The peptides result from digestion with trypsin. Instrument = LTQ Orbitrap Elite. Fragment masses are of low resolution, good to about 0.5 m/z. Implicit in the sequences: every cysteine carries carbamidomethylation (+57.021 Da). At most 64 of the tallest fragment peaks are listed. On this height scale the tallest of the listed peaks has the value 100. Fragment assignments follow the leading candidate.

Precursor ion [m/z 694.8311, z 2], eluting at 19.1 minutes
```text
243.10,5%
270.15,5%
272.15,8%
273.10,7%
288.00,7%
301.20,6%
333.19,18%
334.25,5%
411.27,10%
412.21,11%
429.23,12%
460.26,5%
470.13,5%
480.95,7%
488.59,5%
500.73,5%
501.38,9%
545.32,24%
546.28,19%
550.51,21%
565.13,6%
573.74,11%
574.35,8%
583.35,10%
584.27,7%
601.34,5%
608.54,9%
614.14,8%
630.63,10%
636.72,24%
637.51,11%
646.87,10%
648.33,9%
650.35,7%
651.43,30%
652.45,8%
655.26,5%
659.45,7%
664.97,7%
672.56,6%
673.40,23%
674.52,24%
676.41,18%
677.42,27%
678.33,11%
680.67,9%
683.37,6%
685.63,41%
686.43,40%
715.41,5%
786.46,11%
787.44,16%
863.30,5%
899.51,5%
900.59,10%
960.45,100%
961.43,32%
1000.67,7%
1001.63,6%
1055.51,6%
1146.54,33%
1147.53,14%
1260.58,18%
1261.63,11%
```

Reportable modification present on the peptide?
Nope.

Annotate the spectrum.
272.15	y2 +PR
460.26	y4 +GM
648.33	y6 +GM
863.30	y8 +NT
960.45	y9 +P
480.95	y9^2
1146.54	y10 +W
573.74	y10^2
1260.58	y11 +N
243.10	b2 +KN
429.23	b3 +W
411.27	b3-H2O
412.21	b3-NH3
685.63	parent-H2O^2
961.43	y9 iso1
1147.53	y10 iso1
1261.63	y11 iso1

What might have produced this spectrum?
KNWPNTGMGMPR
Estimated confidence: near certain

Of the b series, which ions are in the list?
b2 and b3.

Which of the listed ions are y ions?
y2, y4, y6, y8, y9, y10 and y11.

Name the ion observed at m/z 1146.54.
The identity of the m/z 1146.54 peak is y10: the last 10 residues (WPNTGMGMPR), charge 1+.

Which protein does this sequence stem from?
Large ribosomal subunit protein uL4m (Tb11.02.3810, Q385G8), residues 67 to 78.